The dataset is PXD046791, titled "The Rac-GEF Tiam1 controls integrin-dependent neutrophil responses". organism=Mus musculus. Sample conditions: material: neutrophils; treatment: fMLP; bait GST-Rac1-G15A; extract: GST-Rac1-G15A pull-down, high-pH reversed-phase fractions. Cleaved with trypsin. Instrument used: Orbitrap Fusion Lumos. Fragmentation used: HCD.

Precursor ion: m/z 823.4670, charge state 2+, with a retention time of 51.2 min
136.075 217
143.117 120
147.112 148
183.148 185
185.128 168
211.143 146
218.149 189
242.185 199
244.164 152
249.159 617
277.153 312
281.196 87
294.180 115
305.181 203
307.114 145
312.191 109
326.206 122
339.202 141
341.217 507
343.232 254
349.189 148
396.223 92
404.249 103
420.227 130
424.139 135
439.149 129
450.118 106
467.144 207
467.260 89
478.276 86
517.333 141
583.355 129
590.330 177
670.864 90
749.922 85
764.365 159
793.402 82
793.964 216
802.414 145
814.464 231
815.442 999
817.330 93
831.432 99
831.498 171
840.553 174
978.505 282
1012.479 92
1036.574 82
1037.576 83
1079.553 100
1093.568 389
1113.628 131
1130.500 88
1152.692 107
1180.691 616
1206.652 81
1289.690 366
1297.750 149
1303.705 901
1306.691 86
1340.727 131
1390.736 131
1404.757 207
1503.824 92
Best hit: none found